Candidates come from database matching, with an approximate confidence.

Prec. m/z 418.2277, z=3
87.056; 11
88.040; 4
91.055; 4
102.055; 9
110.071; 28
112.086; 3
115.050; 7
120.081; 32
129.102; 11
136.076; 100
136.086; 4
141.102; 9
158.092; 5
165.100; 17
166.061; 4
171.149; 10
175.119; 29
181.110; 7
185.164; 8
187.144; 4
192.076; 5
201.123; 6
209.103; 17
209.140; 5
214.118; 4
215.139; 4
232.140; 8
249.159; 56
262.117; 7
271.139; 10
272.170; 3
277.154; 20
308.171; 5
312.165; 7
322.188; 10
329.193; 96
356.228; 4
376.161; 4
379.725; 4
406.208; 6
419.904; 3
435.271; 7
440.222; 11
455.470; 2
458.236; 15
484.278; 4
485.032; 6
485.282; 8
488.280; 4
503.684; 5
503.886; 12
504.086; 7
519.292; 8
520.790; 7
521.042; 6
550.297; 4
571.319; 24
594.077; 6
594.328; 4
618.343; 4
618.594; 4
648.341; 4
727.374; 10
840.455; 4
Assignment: YLYK[GG]LEPGR 0.99
Modifications: a diglycine remnant of ubiquitin on K4 | Formula: C58H89N15O16 | Precursor error: +0.1 ppm | Share of listed intensity explained: 55% | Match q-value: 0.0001 | Source protein: Unconventional myosin-Ig (Myo1g, Q5SUA5) | Position in protein: 901-909 | Species: Mus musculus
Annotation: 175.119 -> y_1, 232.140 -> y_2, 329.193 -> y_3, 165.100 -> y_3^2, 458.236 -> y_4, 571.319 -> y_5, 277.154 -> b_2, 440.222 -> b_3, 158.092 -> y_1-NH3, 312.165 -> y_3-NH3, 249.159 -> a_2, 356.228 -> internal K[GG]L, 406.208 -> internal YK[GG], 519.292 -> internal LYK[GG], 102.055 -> immonium E, 112.086 -> immonium R-NH3, 136.076 -> immonium Y

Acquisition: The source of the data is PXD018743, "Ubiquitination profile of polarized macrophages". The sample originates from Mus musculus. Sample details: material: macrophages; treatment: vehicle (PBS); extract: K-ε-GG ubiquitin remnant peptide enrichment. Proteins were subjected to digestion with trypsin. Instrument and fragmentation method: Q Exactive, HCD.